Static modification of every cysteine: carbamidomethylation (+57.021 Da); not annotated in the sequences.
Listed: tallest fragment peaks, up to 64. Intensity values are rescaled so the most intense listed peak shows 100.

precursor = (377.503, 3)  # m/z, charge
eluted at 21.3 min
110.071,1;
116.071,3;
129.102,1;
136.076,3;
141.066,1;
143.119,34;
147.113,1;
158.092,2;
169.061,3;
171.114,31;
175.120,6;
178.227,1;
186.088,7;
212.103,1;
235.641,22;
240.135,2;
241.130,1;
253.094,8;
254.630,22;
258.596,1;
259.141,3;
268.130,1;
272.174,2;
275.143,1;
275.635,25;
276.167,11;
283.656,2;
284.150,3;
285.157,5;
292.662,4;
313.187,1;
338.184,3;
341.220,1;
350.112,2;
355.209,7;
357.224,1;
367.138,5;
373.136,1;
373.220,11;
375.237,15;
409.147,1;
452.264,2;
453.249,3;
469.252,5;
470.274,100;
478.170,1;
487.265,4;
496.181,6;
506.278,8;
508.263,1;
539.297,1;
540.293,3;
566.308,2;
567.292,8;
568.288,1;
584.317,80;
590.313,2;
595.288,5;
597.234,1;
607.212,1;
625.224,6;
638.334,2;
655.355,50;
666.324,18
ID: DHNEEMVTR (0.90)
Elemental formula: C44H71N15O18S
Share of listed intensity explained: 13%
Backbone bonds with an ion: 7 of 8
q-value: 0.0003
Ions assigned:
* 175.120 = y(1)
* 276.167 = y(2)
* 375.237 = y(3)
* 506.278 = y(4)
* 253.094 = b(2)
* 367.138 = b(3)
* 496.181 = b(4)
* 625.224 = b(5)
* 158.092 = y(1)-NH3
* 259.141 = y(2)-NH3
* 357.224 = y(3)-H2O
* 350.112 = b(3)-NH3
* 478.170 = b(4)-H2O
* 607.212 = b(5)-H2O
* 110.071 = imm H

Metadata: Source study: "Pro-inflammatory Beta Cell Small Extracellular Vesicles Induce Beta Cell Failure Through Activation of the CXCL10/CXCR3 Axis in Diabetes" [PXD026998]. Origin (species): Mus musculus. Sample details: strain: MIN6; material: small extracellular vesicles from beta cells. Peptides were generated by digestion with trypsin. Acquired on Orbitrap Fusion Lumos with HCD.